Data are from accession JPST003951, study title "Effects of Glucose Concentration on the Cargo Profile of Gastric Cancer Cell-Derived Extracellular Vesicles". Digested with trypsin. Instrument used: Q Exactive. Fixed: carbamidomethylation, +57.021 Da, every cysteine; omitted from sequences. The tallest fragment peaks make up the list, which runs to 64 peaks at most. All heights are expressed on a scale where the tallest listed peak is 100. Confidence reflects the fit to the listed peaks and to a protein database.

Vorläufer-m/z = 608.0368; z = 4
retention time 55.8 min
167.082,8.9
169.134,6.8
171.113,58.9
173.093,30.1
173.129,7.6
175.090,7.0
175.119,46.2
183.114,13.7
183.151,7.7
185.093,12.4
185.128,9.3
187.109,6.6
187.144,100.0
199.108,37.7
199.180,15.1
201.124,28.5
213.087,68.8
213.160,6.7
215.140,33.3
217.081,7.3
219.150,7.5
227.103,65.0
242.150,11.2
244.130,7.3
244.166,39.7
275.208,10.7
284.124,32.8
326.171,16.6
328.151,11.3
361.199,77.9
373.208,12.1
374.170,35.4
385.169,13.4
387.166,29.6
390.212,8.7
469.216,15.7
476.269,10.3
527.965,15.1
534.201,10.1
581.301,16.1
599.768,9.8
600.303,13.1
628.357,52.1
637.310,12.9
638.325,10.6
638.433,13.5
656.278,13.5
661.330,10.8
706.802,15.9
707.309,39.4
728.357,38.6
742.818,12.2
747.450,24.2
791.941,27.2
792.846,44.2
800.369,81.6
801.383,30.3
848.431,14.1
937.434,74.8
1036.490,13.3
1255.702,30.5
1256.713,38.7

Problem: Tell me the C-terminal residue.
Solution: R (arginine).

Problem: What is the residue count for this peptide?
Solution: Number of residues: 20.

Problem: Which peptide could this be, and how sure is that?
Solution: {"TLGTPEFVTATDCVHYFEWR": "99%"}

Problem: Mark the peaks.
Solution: 171.113 -> LG internal, 173.093 -> TA internal, 173.129 -> VT-CO internal, 175.119 -> y(1), 183.114 -> VT-H2O internal, 187.144 -> a(2), 199.108 -> TP internal, 201.124 -> VT internal, 215.140 -> b(2), 217.081 -> TD internal, 227.103 -> PE internal, 244.166 -> a(3), 328.151 -> TPE internal, 361.199 -> y(2), 373.208 -> b(4), 374.170 -> PEF internal, 385.169 -> GTPE internal, 469.216 -> y(6)^2, 581.301 -> b(6)-H2O, 637.310 -> y(4), 656.278 -> y(9)^2, 706.802 -> y(10)^2, 728.357 -> b(7)-H2O, 792.846 -> y(12)^2, 800.369 -> y(5), 937.434 -> y(6), 1036.490 -> y(7)

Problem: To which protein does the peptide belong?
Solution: Cation-independent mannose-6-phosphate receptor (Igf2r, Q07113), residues 132 to 151.

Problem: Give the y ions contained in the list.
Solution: y1, y2, y4, y5, y6, y7, y9, y10 and y12.